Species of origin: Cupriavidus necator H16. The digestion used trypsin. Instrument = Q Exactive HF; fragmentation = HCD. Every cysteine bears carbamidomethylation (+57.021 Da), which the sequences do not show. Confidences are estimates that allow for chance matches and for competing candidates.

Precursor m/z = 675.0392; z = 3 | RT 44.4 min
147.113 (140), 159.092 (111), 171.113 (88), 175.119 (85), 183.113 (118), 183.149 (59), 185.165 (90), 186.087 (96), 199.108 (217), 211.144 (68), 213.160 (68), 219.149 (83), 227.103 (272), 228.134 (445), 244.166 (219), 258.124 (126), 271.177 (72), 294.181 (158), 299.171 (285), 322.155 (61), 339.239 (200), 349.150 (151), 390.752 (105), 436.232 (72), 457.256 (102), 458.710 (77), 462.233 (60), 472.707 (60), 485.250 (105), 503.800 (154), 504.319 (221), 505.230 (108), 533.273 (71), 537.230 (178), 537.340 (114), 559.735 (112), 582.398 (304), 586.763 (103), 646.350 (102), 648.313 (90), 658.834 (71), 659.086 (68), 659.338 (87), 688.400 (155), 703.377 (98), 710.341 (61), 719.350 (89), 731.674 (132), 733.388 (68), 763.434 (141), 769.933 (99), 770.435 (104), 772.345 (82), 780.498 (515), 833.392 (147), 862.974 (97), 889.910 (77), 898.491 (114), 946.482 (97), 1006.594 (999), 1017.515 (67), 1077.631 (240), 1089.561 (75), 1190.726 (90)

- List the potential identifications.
  AGVAWYGQLAPEPTPLKPK
Certainty: 99%

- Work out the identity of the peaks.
  1006.594 is y9, 780.498 is y7, 228.134 is b3, 582.398 is y5, 299.171 is b4, 227.103 is int. PE, 1077.631 is y10, 244.166 is y2, 199.108 is int. PT, 339.239 is int. PLK, 688.400 is y13^2, 503.800 is y9^2, 349.150 is int. YGQ, 833.392 is b8, 147.113 is y1, 258.124 is int. AW, 898.491 is y16^2, 537.340 is int. PTPLK, 159.092 is Imm-W, 390.752 is y7^2, 485.250 is b5, 770.435 is y14^2+i, 457.256 is a5, 769.933 is y14^2, 862.974 is y15^2, 946.482 is b9, 186.087 is int. GQ, 648.313 is b6, 171.113 is int. VA, 271.177 is a4, 211.144 is int. PL, 1017.515 is b10, 462.233 is int. YGQL, 183.149 is int. PL-CO

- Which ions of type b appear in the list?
  b3, b4, b5, b6, b8, b9 and b10.

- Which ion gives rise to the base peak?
  The ion y9 accounts for m/z 1006.594: the last 9 residues (PEPTPLKPK), charge 1+.

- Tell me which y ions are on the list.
  y1, y2, y5, y7, y9, y10, y13, y14, y15 and y16.

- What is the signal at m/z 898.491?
  m/z 898.491 is assigned as y16^2, that is, the last 16 residues (AWYGQLAPEPTPLKPK), charge 2+.